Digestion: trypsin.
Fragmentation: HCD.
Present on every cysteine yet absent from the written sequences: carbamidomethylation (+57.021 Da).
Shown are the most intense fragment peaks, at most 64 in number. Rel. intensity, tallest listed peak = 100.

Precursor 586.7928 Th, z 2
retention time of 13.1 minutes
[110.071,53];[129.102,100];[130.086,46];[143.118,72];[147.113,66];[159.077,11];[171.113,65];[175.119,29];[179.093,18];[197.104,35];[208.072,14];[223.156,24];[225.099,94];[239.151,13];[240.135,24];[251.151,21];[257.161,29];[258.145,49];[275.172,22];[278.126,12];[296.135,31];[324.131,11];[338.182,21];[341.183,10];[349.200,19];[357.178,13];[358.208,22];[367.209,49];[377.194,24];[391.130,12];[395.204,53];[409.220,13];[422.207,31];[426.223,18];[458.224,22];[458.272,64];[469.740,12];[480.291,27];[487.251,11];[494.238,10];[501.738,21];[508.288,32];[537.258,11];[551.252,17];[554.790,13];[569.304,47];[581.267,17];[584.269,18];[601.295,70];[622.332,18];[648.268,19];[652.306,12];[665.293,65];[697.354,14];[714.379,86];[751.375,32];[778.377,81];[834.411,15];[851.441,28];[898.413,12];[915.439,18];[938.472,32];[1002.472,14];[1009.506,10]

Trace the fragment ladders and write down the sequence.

The precursor has m/z 586.7928 and charge 2+, which gives a neutral mass of 1171.571 Da.

The y series is read from the C-terminus and starts from water plus a proton (19.018):
y1 147.113: +128.095 = K
y2 275.172: +128.059 = Q
y3 422.207: +147.035 = M(+15.99)
y4 551.252: +129.045 = E
y5 665.293: +114.041 = N
y6 778.377: +113.084 = L/I
y7 915.439: +137.062 = H
y8 1002.472: +87.033 = S
The whole peptide (MH+) lies 170.11 above the last y ion, matching a gap that fits A + V, or G + L/I (order open)

b series, N-terminal end first, starting from the mass of a proton (1.007):
b2 171.113: +170.106 = a gap that fits A + V, or G + L/I (order open)
b3 258.145: +87.032 = S
b4 395.204: +137.059 = H
b5 508.288: +113.084 = L/I
b6 622.332: +114.044 = N
b7 751.375: +129.043 = E
b8 898.413: +147.038 = M(+15.99)
Gap between the last b ion and the whole peptide (MH+, less water): 256.15 = a gap that fits K + Q (order open)

These steps get as far as (170.106 Da)SHLNEM(ox)QK, leaving the gaps open. Any L could be I.

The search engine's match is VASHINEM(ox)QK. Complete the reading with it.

170.106 = VA (calculated 170.106)
Calculated mass 1171.566 Da; observed 1171.571 Da.

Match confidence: high, 99%
Fragment annotation: {"147.113": "y1", "275.172": "y2", "422.207": "y3", "551.252": "y4", "665.293": "y5", "778.377": "y6", "915.439": "y7", "458.224": "y7^2+", "1002.472": "y8", "501.738": "y8^2+", "537.258": "y9^2+", "171.113": "b2", "258.145": "b3", "395.204": "b4", "508.288": "b5", "622.332": "b6", "751.375": "b7", "898.413": "b8", "129.102": "y1-H2O", "130.086": "y1-NH3", "257.161": "y2-H2O", "358.208": "y3-CH4SO", "487.251": "y4-CH4SO", "601.295": "y5-CH4SO", "648.268": "y5-NH3", "714.379": "y6-CH4SO", "851.441": "y7-CH4SO", "426.223": "y7-CH4SO^2+", "938.472": "y8-CH4SO", "469.740": "y8-CH4SO^2+", "1009.506": "y9-CH4SO", "240.135": "b3-H2O", "377.194": "b4-H2O", "834.411": "b8-CH4SO", "143.118": "a2", "367.209": "a4", "480.291": "a5", "554.790": "parent-CH4SO^2+", "159.077": "internal AS", "197.104": "internal SH-CO", "223.156": "internal HI-CO", "225.099": "internal SH", "251.151": "internal HI", "278.126": "internal ASH-H2O", "296.135": "internal ASH", "338.182": "internal SHI", "357.178": "internal INE", "391.130": "internal NEM(ox)", "409.220": "internal ASHI", "494.238": "internal HINE", "110.071": "H immonium"}